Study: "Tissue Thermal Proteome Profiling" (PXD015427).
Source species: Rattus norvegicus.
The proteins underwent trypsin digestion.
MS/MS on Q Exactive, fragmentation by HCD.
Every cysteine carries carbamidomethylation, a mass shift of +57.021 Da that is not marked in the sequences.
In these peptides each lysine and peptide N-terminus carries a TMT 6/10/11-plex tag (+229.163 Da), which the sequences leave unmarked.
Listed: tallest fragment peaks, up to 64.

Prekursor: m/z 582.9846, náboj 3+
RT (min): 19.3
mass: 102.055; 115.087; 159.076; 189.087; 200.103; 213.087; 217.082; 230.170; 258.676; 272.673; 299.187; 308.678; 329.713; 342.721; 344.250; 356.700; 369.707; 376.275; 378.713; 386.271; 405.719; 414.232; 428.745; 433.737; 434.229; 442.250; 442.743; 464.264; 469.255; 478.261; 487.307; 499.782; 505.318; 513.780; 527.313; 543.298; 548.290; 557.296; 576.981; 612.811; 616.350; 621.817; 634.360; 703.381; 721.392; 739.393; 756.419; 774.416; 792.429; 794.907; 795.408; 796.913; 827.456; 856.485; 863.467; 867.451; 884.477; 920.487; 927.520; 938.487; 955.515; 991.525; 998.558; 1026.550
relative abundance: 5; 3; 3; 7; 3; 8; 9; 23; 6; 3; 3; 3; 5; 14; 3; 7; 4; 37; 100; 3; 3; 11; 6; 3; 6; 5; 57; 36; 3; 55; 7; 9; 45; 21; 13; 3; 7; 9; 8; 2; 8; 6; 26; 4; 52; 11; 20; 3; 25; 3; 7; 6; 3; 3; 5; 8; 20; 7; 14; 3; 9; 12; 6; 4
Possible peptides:
  RGTPDAGAASEEK (prob. 99%)
Modifications: only the fixed ones; Chemical formula: C67[13C]8H125N19[15N]2O26; Calculated monoisotopic mass: 1745.9314 Da; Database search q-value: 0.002; Specificity: one end was not made by the enzyme
Assignments: 376.275 (y1), 505.318 (y2), 634.360 (y3), 721.392 (y4), 792.429 (y5), 863.467 (y6), 920.487 (y7), 991.525 (y8), 386.271 (b1), 272.673 (b3^2), 756.419 (b5), 378.713 (b5^2), 827.456 (b6), 414.232 (b6^2), 884.477 (b7), 442.743 (b7^2), 955.515 (b8), 478.261 (b8^2), 1026.550 (b9), 513.780 (b9^2), 557.296 (b10^2), 621.817 (b11^2), 487.307 (y2-H2O), 616.350 (y3-H2O), 308.678 (y3-H2O^2), 703.381 (y4-H2O), 774.416 (y5-H2O), 527.313 (b3-NH3), 739.393 (b5-NH3), 369.707 (b5-H2O^2), 405.719 (b6-NH3^2), 867.451 (b7-NH3), 433.737 (b7-H2O^2), 434.229 (b7-NH3^2), 938.487 (b8-NH3), 469.255 (b8-H2O^2), 548.290 (b10-H2O^2), 612.811 (b11-H2O^2), 856.485 (a7), 927.520 (a8), 998.558 (a9), 576.981 (p-H2O^3), 159.076 (GT internal), 189.087 (SE-CO internal), 200.103 (AGA internal), 213.087 (PD internal), 217.082 (SE internal), 102.055 (Imm-E), 230.170 (tag ion)